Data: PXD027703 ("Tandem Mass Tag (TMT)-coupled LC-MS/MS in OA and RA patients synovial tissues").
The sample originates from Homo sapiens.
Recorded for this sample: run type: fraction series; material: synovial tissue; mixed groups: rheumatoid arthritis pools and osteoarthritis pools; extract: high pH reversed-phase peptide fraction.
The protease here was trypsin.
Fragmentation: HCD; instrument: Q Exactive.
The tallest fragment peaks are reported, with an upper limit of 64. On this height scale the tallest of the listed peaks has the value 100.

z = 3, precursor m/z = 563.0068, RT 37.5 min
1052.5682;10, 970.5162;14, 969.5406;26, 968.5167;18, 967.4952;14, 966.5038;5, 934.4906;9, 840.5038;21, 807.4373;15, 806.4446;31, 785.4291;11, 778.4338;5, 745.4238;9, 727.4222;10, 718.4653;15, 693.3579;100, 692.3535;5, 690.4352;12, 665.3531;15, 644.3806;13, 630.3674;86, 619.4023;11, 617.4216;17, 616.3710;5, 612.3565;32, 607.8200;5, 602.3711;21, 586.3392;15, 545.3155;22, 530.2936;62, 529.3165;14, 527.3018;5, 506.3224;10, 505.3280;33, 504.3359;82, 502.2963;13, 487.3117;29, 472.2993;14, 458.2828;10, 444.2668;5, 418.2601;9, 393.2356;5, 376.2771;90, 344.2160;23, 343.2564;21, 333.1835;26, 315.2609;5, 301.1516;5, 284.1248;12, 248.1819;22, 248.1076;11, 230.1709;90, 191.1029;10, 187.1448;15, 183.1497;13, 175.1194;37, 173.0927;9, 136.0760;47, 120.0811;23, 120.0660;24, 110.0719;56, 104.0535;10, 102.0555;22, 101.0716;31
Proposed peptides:
1. [TMT6plex]-IEGTPLETIQK[TMT6plex] 0.99
PTMs: a TMT 6/10/11-plex tag on the N-terminus and a TMT 6/10/11-plex tag on K11
Theoretical neutral mass: 1685.9969 Da
Matched intensity: 43%
Bonds covered: 10 of 10
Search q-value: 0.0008
Protein: NADH dehydrogenase [ubiquinone] 1 beta subcomplex subunit 3 (NDUFB3, O43676)
Protein's organism: Homo sapiens
Annotated peaks: y1 376.2771 | tag ion 230.1709 | b4 630.3674 | y2 504.3359 | b4-H2O 612.3565 | Q immonium 101.0716 | y2-NH3 487.3117 | b7 969.5406 | E immonium 102.0555 | b6 840.5038 | a4 602.3711 | b1 343.2564 | y3 617.4216 | y4 718.4653 | b3 529.3165 | b2 472.2993 | b5 727.4222 | a1 315.2609